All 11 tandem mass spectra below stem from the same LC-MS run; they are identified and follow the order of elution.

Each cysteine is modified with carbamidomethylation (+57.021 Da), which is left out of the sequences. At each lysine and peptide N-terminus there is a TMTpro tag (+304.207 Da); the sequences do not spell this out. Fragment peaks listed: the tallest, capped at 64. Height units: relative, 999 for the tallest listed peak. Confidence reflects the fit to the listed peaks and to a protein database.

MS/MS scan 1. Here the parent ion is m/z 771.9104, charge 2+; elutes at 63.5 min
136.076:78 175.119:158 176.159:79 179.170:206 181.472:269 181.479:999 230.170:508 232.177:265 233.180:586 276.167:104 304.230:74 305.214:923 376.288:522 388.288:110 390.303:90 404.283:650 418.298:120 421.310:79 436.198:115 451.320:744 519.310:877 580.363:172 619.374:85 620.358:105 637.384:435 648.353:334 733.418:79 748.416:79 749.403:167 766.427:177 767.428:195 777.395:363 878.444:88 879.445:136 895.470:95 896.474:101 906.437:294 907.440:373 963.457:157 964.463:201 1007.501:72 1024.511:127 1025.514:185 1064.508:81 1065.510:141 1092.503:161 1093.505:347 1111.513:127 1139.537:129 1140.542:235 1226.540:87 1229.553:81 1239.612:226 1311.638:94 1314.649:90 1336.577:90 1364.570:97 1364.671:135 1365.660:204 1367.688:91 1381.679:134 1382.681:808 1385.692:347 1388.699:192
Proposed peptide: VDEEEGEK, probability 99%
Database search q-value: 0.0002 | Protein match: A-kinase anchor protein 12 (Akap12, Q9WTQ5) | Protein positions: 322-329 | Protein's organism: Mus musculus
Annotated peaks: intact tag (305.214); a1 (376.288); b1 (404.283); y1 (451.320); b2 (519.310); y2 (580.363); y3-H2O (619.374); a3 (620.358); y3 (637.384); b3 (648.353); y4-H2O (748.416); y4-NH3 (749.403); y4 (766.427); b4 (777.395); y5-NH3 (878.444); y5 (895.470); y5+i (896.474); b5 (906.437); b6 (963.457); y6 (1024.511); a7 (1064.508); b7 (1092.503); y7 (1139.537)

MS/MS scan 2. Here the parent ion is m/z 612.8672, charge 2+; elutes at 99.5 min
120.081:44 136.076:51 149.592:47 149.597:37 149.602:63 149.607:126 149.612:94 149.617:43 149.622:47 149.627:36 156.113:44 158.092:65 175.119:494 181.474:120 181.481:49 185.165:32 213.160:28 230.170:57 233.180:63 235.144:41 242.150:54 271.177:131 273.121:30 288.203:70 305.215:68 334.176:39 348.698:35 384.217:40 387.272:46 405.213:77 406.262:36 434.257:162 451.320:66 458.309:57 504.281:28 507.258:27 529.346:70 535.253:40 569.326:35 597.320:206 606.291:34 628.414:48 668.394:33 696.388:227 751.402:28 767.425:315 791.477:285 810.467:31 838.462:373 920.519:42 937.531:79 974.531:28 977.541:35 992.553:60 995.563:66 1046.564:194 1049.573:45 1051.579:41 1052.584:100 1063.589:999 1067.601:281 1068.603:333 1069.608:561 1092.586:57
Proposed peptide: EYVAAVLR, probability 99%
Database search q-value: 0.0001 | Protein match: Vacuolar protein sorting-associated protein 11 homolog (Vps11, Q91W86) | Protein positions: 736-743 | Protein's organism: Mus musculus
Annotated peaks: imm(Y) (136.076); y1-NH3 (158.092); y1 (175.119); internal-VAA (242.150); y2-NH3 (271.177); y2 (288.203); intact tag (305.215); internal-YVA (334.176); y3 (387.272); internal-YVAA (405.213); a1 (406.262); b1 (434.257); y4 (458.309); y5 (529.346); a2 (569.326); b2 (597.320); y6 (628.414); a3 (668.394); b3 (696.388); b4 (767.425); y7 (791.477); a5 (810.467); b5 (838.462); b6 (937.531)

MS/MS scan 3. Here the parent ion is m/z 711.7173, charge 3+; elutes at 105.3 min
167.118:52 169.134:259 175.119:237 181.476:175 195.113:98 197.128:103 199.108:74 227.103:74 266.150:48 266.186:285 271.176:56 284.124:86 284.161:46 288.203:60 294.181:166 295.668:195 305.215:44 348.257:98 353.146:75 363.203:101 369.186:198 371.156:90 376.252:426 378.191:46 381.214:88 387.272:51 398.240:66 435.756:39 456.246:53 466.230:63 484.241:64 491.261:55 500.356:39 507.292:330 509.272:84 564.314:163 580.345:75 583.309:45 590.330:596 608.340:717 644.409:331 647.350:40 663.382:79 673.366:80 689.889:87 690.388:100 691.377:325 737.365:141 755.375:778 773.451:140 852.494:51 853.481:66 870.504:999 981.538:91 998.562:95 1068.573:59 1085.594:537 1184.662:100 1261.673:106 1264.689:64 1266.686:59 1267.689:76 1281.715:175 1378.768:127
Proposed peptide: AMTM[Oxidation]PPVSQPEGSIVLR, probability 99%
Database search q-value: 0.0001 | Protein match: Spectrin beta chain (Sptbn2, Q68FG2) | Protein positions: 2352-2368 | Protein's organism: Mus musculus
Annotated peaks: internal-PP-CO (167.118); internal-PV-CO (169.134); y1 (175.119); internal-PP (195.113); internal-PV (197.128); internal-PE-CO (199.108); internal-PE (227.103); internal-PVS-H2O (266.150); y2-NH3 (271.176); internal-PEG (284.124); internal-PVS (284.161); y2 (288.203); internal-PPV (294.181); intact tag (305.215); a1 (348.257); internal-PEGS (371.156); b1 (376.252); internal-PPVS (381.214); y3 (387.272); y8²⁺ (435.756); internal-PEGSI (484.241); y4 (500.356); b2 (507.292); y14³⁺ (509.272); a3 (580.345); internal-PEGSIV (583.309); b3-H2O (590.330); b3 (608.340); y6 (644.409); y13²⁺ (689.889); prec-CH4SO³⁺ (690.388); b4-CH4SO (691.377); b4-H2O (737.365); b4 (755.375); y7 (773.451); y8-H2O (852.494); y8-NH3 (853.481); y8 (870.504); y9-NH3 (981.538); y9 (998.562); y10-NH3 (1068.573); y10 (1085.594); y11 (1184.662); y12-NH3 (1264.689); y12 (1281.715); y13 (1378.768)

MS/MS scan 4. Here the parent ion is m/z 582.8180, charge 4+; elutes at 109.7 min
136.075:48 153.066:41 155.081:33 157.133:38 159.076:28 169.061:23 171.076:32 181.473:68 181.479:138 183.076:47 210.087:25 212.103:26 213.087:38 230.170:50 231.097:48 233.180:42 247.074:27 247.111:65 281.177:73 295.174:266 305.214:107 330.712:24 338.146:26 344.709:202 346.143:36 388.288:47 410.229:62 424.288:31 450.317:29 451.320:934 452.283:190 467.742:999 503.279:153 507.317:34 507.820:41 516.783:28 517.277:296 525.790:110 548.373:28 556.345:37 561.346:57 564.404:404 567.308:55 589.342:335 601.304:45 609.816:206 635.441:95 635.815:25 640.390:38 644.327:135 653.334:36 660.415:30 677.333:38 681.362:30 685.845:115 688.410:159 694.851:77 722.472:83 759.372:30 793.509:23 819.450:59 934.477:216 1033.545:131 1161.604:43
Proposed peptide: FHVMDVQGSTEASAIK, probability 99%
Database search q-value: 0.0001 | Protein match: Protein disulfide-isomerase A4 (Pdia4, P08003) | Protein positions: 364-379 | Protein's organism: Mus musculus
Annotated peaks: internal-AS (159.076); internal-TE-H2O (213.087); internal-TE (231.097); internal-MD (247.074); b2²⁺ (295.174); intact tag (305.214); b3²⁺ (344.709); internal-VMD (346.143); b4²⁺ (410.229); a1 (424.288); y1 (451.320); b1 (452.283); b5²⁺ (467.742); b6²⁺ (517.277); a2 (561.346); y2 (564.404); b2 (589.342); b8-NH3²⁺ (601.304); b8²⁺ (609.816); y3 (635.441); b9-H2O²⁺ (644.327); b9²⁺ (653.334); a3 (660.415); b3 (688.410); b10-H2O²⁺ (694.851); y4 (722.472); b11-H2O²⁺ (759.372); y5 (793.509); b4 (819.450); b5 (934.477); b6 (1033.545); b7 (1161.604)

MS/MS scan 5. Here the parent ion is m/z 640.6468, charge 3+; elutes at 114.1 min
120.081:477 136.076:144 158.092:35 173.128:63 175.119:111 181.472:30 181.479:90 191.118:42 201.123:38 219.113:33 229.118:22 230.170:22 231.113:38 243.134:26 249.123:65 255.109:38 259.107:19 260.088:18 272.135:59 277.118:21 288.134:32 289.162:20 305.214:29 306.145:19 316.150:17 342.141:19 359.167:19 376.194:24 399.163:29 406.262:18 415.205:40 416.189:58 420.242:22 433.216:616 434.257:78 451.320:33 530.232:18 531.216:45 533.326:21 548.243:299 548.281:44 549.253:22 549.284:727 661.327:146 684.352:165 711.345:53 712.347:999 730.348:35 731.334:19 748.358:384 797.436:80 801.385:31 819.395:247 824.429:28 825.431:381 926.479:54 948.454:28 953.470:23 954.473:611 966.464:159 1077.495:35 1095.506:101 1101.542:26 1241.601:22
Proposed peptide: EDYIEFASLDGSNR, probability 99%
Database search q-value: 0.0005
Annotated peaks: imm(F) (120.081); imm(Y) (136.076); y1-NH3 (158.092); internal-SL-CO (173.128); y1 (175.119); internal-FA-CO (191.118); internal-SL (201.123); internal-FA (219.113); internal-LD (229.118); internal-IE (243.134); internal-EF-CO (249.123); internal-EF-H2O (259.107); internal-DGS (260.088); y2-NH3 (272.135); internal-EF (277.118); internal-FAS-H2O (288.134); y2 (289.162); intact tag (305.214); internal-FAS (306.145); internal-SLD (316.150); y3-NH3 (359.167); y3 (376.194); a1 (406.262); y4-H2O (415.205); y4-NH3 (416.189); y4 (433.216); b1 (434.257); y5-H2O (530.232); y5-NH3 (531.216); y5 (548.243); b2 (549.284); y6 (661.327); a3 (684.352); b3 (712.347); y7-H2O (730.348); y7-NH3 (731.334); y7 (748.358); a4 (797.436); y8-H2O (801.385); y8 (819.395); b4 (825.431); a5 (926.479); y9-H2O (948.454); b5 (954.473); y9 (966.464); y10-H2O (1077.495); y10 (1095.506); b6 (1101.542); b8-H2O (1241.601)

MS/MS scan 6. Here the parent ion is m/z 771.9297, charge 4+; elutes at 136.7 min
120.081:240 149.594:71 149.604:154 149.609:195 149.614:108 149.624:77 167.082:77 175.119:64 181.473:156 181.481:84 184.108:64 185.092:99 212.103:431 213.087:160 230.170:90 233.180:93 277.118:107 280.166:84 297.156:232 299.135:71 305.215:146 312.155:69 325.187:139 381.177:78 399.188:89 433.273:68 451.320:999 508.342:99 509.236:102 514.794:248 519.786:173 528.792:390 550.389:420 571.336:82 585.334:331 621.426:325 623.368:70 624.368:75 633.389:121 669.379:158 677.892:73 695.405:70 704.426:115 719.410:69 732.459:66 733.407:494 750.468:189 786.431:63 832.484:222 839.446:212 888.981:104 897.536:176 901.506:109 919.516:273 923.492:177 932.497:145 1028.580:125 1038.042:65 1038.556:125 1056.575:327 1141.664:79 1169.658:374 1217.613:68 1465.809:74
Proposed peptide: QSLAQSHLPAQPDVSPNIFEAVK, probability 99%
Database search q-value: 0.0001 | Protein match: Citron Rho-interacting kinase (Cit, P49025) | Protein positions: 1690-1712 | Protein's organism: Mus musculus
Annotated peaks: imm(F) (120.081); internal-SP-H2O (167.082); internal-PN-CO (184.108); internal-SP (185.092); internal-PN (212.103); internal-PD (213.087); internal-FE (277.118); internal-PAQ (297.156); internal-SPN (299.135); intact tag (305.215); internal-PDV (312.155); internal-PNI (325.187); internal-PDVS (399.188); b1 (433.273); y1 (451.320); internal-PAQPD (509.236); b7-H2O²⁺ (519.786); b7²⁺ (528.792); y2 (550.389); b8²⁺ (585.334); y3 (621.426); b3 (633.389); b10²⁺ (669.379); y10-H2O²⁺ (695.405); b4 (704.426); y4-H2O (732.459); b11²⁺ (733.407); y4 (750.468); b5 (832.484); b13²⁺ (839.446); b14²⁺ (888.981); y5 (897.536); b6-H2O (901.506); b6 (919.516); b15-H2O²⁺ (923.492); b15²⁺ (932.497); a7 (1028.580); b17²⁺ (1038.042); b7-H2O (1038.556); b7 (1056.575); a8 (1141.664); b8 (1169.658); b11 (1465.809)

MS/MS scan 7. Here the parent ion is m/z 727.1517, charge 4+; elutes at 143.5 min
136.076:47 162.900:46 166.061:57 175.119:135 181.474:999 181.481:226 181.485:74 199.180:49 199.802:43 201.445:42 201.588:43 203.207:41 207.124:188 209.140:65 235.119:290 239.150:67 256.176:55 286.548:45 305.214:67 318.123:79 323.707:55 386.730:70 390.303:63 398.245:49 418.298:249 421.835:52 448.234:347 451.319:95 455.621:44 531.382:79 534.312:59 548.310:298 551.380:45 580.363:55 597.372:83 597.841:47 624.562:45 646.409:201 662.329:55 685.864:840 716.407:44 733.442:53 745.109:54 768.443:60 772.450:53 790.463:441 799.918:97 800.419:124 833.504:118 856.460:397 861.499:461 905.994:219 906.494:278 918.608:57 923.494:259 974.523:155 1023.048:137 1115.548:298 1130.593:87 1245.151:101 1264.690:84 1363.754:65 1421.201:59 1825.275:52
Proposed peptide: LLDSGAPHVLLDVRPQVEVDICR, probability 99%
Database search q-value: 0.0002 | Protein match: Adenylyltransferase and sulfurtransferase MOCS3 (Mocs3, A2BDX3) | Protein positions: 344-366 | Protein's organism: Mus musculus
Annotated peaks: y1 (175.119); internal-PH-CO (207.124); internal-PH (235.119); internal-VR (256.176); intact tag (305.214); y2-NH3 (318.123); a1 (390.303); b1 (418.298); y3 (448.234); b2 (531.382); b8²⁺ (548.310); b9²⁺ (597.841); b3 (646.409); y5 (662.329); y11²⁺ (685.864); b4 (733.442); b12²⁺ (768.443); b5-H2O (772.450); b5 (790.463); y13²⁺ (799.918); y13²⁺+i (800.419); a6 (833.504); y14²⁺ (856.460); b6 (861.499); y15²⁺ (905.994); y15²⁺+i (906.494); y16²⁺ (974.523); y17²⁺ (1023.048); y9 (1115.548); y20²⁺ (1130.593)

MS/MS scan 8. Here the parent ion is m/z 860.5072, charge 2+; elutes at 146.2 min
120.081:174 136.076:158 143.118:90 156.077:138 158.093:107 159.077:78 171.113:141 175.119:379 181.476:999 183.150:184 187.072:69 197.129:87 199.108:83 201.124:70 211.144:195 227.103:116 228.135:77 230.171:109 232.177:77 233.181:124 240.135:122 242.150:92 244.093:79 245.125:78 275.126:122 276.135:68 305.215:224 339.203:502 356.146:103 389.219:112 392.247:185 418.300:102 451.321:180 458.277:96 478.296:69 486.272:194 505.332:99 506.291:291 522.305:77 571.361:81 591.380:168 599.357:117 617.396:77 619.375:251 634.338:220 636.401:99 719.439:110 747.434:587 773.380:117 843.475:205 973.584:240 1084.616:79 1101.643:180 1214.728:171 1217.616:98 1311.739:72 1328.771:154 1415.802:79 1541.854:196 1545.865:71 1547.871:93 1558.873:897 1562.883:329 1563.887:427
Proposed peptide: SNLQLPLQFLSR, probability 99%
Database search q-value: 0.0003 | Protein match: NPC intracellular cholesterol transporter 1 (Npc1, O35604) | Protein positions: 85-96 | Protein's organism: Mus musculus
Annotated peaks: imm(F) (120.081); y1-NH3 (158.093); y1 (175.119); y2-NH3 (245.125); intact tag (305.215); internal-QLP (339.203); internal-LQF (389.219); b1 (392.247); a2 (478.296); internal-PLQF (486.272); b2 (506.291); y4 (522.305); a3 (591.380); y10-NH3²⁺ (599.357); b3 (619.375); a4 (719.439); b4 (747.434); y8 (973.584); y9-NH3 (1084.616); y9 (1101.643); y10 (1214.728); y11-NH3 (1311.739); y11 (1328.771)

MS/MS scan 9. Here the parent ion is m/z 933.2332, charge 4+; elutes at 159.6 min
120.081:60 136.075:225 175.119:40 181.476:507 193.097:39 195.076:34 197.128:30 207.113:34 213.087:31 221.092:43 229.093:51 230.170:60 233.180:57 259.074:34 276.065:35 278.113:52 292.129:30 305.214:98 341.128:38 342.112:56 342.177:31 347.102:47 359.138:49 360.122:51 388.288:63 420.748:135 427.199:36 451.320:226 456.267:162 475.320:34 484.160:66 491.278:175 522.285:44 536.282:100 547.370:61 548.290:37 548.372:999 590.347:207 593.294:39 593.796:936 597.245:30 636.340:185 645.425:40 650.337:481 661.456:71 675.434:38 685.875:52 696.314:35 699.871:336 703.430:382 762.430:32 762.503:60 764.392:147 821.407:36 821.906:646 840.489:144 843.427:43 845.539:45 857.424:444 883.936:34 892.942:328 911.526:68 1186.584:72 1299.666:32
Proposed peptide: ADVIHACDIVEDAAIAYGYNNIQM[Oxidation]TLPK, probability 99%
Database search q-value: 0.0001 | Protein match: Phenylalanine--tRNA ligase beta subunit (Farsb, Q9WUA2) | Protein positions: 356-383 | Protein's organism: Mus musculus
Annotated peaks: imm(Y) (136.075); internal-YG-CO (193.097); internal-YG (221.092); internal-NN (229.093); internal-CD (276.065); internal-YN (278.113); internal-AYG (292.129); intact tag (305.214); internal-NNI (342.177); internal-ACD (347.102); b5²⁺ (420.748); y1 (451.320); b6²⁺ (456.267); internal-HACD (484.160); b2 (491.278); b7²⁺ (536.282); y2 (548.372); b3 (590.347); b8²⁺ (593.796); b9²⁺ (650.337); y3 (661.456); a4 (675.434); b10²⁺ (699.871); b4 (703.430); y4 (762.503); b11²⁺ (764.392); b12²⁺ (821.906); b5 (840.489); y5-CH4SO (845.539); b13²⁺ (857.424); b14-H2O²⁺ (883.936); b14²⁺ (892.942); b6 (911.526); b8 (1186.584); b9 (1299.666)

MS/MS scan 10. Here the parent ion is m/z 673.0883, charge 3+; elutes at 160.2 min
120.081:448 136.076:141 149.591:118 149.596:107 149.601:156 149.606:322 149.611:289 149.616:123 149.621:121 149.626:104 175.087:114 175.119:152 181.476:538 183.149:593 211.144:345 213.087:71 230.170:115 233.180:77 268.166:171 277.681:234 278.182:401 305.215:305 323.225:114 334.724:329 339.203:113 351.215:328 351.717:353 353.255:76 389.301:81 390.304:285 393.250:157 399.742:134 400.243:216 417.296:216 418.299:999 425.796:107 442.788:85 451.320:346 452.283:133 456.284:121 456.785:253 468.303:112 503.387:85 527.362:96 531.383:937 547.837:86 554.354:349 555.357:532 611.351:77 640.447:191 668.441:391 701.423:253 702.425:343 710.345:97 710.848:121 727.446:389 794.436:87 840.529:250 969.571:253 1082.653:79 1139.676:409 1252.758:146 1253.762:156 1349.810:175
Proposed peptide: LLHPLGIELPLQTLR, probability 99%
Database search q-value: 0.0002 | Protein match: Peroxisomal sarcosine oxidase (Pipox, Q9D826) | Protein positions: 209-223 | Protein's organism: Mus musculus
Annotated peaks: y1 (175.119); internal-PLG (268.166); intact tag (305.215); b3²⁺ (334.724); internal-PLQ (339.203); a1 (390.304); b1 (418.299); internal-LPLQ (452.283); internal-LQTL (456.284); b6²⁺ (468.303); a2 (503.387); b2 (531.383); a3 (640.447); b3 (668.441); y6 (727.446); y7 (840.529); y8 (969.571); y9 (1082.653); y10 (1139.676); y11 (1252.758); y11+i (1253.762); y12 (1349.810)

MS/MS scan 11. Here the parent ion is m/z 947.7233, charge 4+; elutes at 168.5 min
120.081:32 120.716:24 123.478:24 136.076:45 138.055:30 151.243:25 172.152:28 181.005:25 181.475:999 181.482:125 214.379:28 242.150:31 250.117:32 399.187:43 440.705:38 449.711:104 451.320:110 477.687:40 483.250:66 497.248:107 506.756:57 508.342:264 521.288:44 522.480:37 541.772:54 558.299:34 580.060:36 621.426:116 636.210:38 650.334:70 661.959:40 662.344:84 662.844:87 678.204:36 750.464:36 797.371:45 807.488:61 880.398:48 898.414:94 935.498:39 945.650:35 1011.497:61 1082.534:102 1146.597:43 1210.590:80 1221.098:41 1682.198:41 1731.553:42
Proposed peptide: SEEM[Oxidation]TLAQLFLQSEAAYCCVSELGELGK, probability 90%
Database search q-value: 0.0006
Annotated peaks: imm(F) (120.081); imm(Y) (136.076); y1 (451.320); y2 (508.342); b2 (521.288); y3 (621.426); b3 (650.334); y4 (750.464); b4 (797.371); y5 (807.488); b5-H2O (880.398); b5 (898.414); b6 (1011.497); b7 (1082.534); b8-CH4SO (1146.597); b8 (1210.590)

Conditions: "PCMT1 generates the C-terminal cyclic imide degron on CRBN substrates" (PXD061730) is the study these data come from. Organisms in this study: Homo sapiens and Mus musculus. Sample conditions: run type: fraction series; material: hippocampus; tmt channels: wild type and Crbn knockout mice (4 each); fraction: 14. Proteins were proteolysed with trypsin. MS2 spectra: HCD, acquired on Orbitrap Eclipse.